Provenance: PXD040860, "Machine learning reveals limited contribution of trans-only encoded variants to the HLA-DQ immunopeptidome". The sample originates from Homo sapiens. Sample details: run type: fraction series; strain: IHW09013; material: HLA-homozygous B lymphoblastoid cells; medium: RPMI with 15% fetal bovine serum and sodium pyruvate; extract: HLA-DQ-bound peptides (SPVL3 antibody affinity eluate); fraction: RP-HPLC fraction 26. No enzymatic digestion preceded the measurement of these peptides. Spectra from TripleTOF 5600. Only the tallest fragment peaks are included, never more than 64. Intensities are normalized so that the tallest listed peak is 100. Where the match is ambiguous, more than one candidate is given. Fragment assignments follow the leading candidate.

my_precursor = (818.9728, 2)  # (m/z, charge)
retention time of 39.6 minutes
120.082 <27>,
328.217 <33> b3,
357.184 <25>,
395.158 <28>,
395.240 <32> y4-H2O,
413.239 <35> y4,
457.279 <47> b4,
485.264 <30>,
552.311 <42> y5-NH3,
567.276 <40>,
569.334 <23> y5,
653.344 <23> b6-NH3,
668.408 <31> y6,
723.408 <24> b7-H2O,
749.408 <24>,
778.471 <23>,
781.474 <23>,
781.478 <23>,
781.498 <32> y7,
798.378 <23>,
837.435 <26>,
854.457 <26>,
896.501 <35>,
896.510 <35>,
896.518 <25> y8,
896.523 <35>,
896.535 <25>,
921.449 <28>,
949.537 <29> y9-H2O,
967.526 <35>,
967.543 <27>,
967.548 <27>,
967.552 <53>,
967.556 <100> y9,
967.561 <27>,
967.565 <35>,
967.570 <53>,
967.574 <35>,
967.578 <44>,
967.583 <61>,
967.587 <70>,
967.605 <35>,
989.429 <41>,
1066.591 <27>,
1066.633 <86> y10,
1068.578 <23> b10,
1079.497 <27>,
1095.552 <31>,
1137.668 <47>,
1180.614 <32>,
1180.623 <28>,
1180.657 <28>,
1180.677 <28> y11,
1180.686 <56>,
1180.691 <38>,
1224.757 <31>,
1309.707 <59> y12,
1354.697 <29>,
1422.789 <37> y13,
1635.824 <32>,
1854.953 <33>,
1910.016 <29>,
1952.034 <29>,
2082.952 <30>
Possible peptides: {"LTLENVADLVRPSPL": "firm"}
Chemical formula: C73H125N19O23
Calculated mass: 1635.9196 Da
Precursor error: +7.0 ppm
Matched intensity: 31%
Bonds covered: 10 of 14
Species: Homo sapiens
Neutral mass: 1635.931 Da
Order taken from the database: L1-T2, P12-L15